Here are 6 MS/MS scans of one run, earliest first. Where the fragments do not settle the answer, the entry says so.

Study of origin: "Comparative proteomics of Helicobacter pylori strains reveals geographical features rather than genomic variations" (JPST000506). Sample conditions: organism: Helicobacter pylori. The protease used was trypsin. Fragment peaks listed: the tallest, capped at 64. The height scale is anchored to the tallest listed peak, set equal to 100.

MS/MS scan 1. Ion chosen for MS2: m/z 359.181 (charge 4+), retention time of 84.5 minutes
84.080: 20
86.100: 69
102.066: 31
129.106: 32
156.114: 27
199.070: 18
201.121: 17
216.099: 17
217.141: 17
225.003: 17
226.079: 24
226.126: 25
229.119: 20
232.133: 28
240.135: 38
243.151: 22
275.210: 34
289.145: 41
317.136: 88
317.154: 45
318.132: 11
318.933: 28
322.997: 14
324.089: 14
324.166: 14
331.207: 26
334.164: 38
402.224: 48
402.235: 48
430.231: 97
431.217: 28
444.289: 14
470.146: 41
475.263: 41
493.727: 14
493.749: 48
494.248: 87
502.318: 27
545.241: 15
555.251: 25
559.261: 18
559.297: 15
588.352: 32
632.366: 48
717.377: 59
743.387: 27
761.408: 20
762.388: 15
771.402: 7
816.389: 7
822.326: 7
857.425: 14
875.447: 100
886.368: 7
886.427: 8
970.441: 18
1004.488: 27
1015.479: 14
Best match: RC[Carbamidomethyl]IENEDIEKK
P(correct): 0.95
Order taken from the database: R1-C2, D7-E9
Peak identities: 275.210 = y2; 632.366 = y5; 761.408 = y6; 875.447 = y7; 1004.488 = y8; 559.297 = y9++; 317.136 = b2; 430.231 = b3; 559.261 = b4; 743.387 = y6-H2O; 857.425 = y7-H2O; 493.749 = y8-H2O++; 289.145 = a2; 402.224 = a3; 84.080 = K-NH3 immonium

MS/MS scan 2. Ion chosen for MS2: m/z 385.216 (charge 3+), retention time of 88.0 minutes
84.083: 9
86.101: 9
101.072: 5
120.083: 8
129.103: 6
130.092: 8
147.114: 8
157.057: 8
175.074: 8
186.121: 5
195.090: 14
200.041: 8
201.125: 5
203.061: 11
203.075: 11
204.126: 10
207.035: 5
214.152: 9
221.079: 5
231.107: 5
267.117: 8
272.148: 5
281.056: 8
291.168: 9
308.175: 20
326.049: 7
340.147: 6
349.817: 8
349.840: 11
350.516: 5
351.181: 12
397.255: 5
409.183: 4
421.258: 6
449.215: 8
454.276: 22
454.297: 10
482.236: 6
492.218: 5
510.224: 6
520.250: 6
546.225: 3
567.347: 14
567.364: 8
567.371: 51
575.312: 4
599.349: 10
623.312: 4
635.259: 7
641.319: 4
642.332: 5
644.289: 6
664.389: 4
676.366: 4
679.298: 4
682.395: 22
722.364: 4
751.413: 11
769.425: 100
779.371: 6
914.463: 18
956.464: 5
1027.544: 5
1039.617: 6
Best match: unassigned

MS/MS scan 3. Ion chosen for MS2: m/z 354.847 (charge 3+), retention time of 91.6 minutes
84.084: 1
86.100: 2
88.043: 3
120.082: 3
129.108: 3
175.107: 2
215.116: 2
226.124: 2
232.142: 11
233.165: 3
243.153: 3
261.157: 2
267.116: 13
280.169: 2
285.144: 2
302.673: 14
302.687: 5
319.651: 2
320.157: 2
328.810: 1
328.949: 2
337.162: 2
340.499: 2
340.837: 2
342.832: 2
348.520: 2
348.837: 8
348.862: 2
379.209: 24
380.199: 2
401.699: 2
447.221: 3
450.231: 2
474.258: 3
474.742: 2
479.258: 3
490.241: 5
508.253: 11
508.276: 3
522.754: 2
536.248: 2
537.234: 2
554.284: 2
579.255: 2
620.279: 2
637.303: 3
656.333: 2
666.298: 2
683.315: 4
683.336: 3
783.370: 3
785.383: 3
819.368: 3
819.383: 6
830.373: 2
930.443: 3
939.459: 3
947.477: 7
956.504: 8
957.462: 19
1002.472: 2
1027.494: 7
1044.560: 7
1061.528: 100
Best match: unknown

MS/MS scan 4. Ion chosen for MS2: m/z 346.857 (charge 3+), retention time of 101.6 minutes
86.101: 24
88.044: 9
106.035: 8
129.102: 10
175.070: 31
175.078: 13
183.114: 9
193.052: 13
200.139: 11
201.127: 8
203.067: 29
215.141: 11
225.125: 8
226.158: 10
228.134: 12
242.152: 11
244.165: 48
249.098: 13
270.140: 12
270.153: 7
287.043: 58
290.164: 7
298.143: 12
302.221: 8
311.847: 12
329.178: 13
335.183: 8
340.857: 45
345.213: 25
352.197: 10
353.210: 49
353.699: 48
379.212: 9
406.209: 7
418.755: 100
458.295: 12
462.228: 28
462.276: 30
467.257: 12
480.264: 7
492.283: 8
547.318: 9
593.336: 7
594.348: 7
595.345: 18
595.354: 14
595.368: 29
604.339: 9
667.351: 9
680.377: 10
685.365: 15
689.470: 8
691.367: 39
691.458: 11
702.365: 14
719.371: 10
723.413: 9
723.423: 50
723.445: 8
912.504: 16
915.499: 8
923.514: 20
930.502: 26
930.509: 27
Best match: DSIQHITPK
P(correct): 0.98
Order taken from the database: P8-K9
Peak identities: 244.165 = y2; 345.213 = y3; 458.295 = y4; 595.354 = y5; 723.413 = y6; 418.755 = y7++; 923.514 = y8; 462.276 = y8++; 203.067 = b2; 129.102 = y1-H2O; 353.210 = y6-H2O++; 353.699 = y6-NH3++; 298.143 = b3-H2O; 175.070 = a2; 340.857 = precursor-H2O+++; 352.197 = int HIT

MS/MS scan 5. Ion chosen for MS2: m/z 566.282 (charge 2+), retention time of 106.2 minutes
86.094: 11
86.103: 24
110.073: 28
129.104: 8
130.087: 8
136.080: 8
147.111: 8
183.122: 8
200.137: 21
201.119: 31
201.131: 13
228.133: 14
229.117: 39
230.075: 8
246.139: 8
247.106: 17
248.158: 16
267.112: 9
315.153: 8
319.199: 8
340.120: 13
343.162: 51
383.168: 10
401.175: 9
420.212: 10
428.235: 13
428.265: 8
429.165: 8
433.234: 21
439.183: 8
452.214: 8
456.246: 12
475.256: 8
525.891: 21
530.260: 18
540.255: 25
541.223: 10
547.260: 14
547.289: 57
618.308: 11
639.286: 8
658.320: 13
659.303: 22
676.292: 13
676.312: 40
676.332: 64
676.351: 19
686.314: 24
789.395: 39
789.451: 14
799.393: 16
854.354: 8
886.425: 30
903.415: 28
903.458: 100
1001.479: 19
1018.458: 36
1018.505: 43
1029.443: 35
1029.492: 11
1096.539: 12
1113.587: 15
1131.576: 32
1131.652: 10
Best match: LDNLENNATK
P(correct): 0.98
Order taken from the database: L1-D2
Peak identities: 147.111 = y1; 248.158 = y2; 319.199 = y3; 433.234 = y4; 547.289 = y5; 676.332 = y6; 789.395 = y7; 903.458 = y8; 229.117 = b2; 343.162 = b3; 456.246 = b4; 130.087 = y1-NH3; 530.260 = y5-NH3; 658.320 = y6-H2O; 659.303 = y6-NH3; 886.425 = y8-NH3; 228.133 = int NL; 86.094 = L/I immonium

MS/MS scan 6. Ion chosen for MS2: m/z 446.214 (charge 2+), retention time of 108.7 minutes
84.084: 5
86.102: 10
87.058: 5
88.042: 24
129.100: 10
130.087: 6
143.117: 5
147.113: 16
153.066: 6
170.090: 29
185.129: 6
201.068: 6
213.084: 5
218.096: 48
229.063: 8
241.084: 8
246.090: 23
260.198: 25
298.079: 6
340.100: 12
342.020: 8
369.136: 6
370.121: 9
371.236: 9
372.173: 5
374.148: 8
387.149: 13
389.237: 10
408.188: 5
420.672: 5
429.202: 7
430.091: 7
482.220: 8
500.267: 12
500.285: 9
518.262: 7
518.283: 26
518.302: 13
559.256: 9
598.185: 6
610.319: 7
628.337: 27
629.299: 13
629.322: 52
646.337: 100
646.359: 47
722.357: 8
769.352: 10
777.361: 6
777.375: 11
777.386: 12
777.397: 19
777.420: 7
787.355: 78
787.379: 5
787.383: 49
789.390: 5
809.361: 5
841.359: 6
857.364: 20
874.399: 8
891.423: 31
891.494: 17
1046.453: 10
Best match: NMQEELK
P(correct): 0.99
Order taken from the database: none
Peak identities: 147.113 = y1; 260.198 = y2; 389.237 = y3; 518.283 = y4; 646.337 = y5; 777.386 = y6; 246.090 = b2; 374.148 = b3; 130.087 = y1-NH3; 371.236 = y3-H2O; 500.267 = y4-H2O; 628.337 = y5-H2O; 629.322 = y5-NH3; 229.063 = b2-NH3; 218.096 = a2; 891.423 = precursor; 372.173 = int EEL; 387.149 = int QEE